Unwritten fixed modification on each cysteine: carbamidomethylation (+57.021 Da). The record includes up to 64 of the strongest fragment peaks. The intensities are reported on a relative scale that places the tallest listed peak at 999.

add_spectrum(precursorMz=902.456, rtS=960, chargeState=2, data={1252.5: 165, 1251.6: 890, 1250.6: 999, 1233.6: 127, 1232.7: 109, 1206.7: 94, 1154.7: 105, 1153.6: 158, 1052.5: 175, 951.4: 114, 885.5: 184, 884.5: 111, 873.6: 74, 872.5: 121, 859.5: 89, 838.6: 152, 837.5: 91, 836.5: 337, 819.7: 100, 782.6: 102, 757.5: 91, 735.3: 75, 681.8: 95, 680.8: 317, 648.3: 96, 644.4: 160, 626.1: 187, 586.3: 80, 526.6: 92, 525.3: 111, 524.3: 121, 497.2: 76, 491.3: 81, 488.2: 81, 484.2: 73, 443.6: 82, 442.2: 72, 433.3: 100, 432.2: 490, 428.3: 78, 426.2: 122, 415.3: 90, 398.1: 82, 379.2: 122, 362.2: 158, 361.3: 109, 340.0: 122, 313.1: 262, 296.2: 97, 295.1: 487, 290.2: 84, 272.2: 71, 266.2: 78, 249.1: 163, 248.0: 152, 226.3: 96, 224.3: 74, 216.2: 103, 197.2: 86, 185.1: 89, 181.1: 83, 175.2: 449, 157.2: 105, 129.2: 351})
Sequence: KLPSQPTTDTSTDKER
How sure: almost certain
Could also be: none in contention
Modified residues: none
Theoretical neutral mass: 1802.9010 Da
Share of listed intensity explained: 48%
Backbone bonds with an ion: 11 of 15
Species: Homo sapiens
Stretches of unproven order: L2-S4, T12-D13, K14-E15
Peaks accounted for: 157.2 is y(1)-H2O, 175.2 is y(1), 224.3 is b(2)-H2O, 415.3 is y(3)-NH3, 426.2 is b(4), 432.2 is y(3), 433.3 is y(3) isotope, 648.3 is y(5), 680.8 is y(12)-H2O++, 735.3 is y(6), 836.5 is y(7), 837.5 is y(7) isotope, 838.6 is y(15)++, 951.4 is y(8), 1052.5 is y(9), 1153.6 is y(10), 1154.7 is y(10) isotope, 1233.6 is y(11)-NH3, 1250.6 is y(11), 1251.6 is y(11) isotope

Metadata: This sample is of Homo sapiens origin. Conditions of this sample: run type: fraction series; strain: HCCLM3; material: cultured cells; health: hepatocellular carcinoma; medium: DMEM with 10% fetal bovine serum; extract: whole-cell lysate tryptic peptides, high-pH reversed-phase fractionated; fraction: 2. The peptides come from proteins digested with trypsin. Acquisition: HCD on Q Exactive HF. Expect fragment mass errors of up to 0.5 m/z.